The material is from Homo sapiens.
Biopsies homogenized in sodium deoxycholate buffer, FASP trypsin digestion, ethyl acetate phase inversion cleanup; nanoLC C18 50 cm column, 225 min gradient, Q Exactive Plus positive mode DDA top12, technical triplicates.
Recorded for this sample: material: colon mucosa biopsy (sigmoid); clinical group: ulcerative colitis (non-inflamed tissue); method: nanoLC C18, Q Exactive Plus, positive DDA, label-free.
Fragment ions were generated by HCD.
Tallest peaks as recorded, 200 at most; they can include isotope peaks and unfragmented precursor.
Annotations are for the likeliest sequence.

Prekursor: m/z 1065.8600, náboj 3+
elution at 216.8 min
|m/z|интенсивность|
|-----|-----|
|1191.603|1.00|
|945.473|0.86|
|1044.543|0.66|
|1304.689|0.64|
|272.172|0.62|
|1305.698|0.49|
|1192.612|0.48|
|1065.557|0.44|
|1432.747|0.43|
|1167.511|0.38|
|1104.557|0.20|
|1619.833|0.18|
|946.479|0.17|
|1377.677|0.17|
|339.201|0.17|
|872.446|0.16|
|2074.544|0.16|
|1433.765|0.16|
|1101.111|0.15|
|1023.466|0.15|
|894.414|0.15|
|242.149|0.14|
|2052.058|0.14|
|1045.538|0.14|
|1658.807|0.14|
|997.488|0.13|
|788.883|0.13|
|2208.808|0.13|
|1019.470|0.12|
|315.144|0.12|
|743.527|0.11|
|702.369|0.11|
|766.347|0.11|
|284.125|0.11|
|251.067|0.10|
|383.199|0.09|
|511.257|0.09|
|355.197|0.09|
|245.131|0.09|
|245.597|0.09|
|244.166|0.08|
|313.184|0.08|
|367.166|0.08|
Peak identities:
y2 +PR: 272.172
y6: 702.369
y8 +NE: 945.473
y9 +V: 1044.543
y10 +F: 1191.603
y11 +L: 1304.689
y12 +Q: 1432.747
b8: 766.347
b9 +Q: 894.414
b10 +E: 1023.466
b12 +GS: 1167.511
b16(2+): 788.883
internal QL: 242.149
internal GSPI: 355.197
y8 iso1: 946.479
y9 iso1: 1045.538
y10 iso1: 1192.612
y11 iso1: 1305.698
Ranked matches: {"GAHSDGQLQEGSPIQAWQLFVNEESTIPR as its M+1 isotope": "90%"}
Formula: C139H212N40O47 | Matched intensity: 66% | Bond coverage: 12 of 28 | Source protein: Polymeric immunoglobulin receptor (PIGR, P01833) | Location: 326-354 | Precursor neutral mass: 3194.558 Da (M+1 peak) | Stretches of unproven order: G1-L8, G11-S12, P13-A16, N22-E23, E24-I27, P28-R29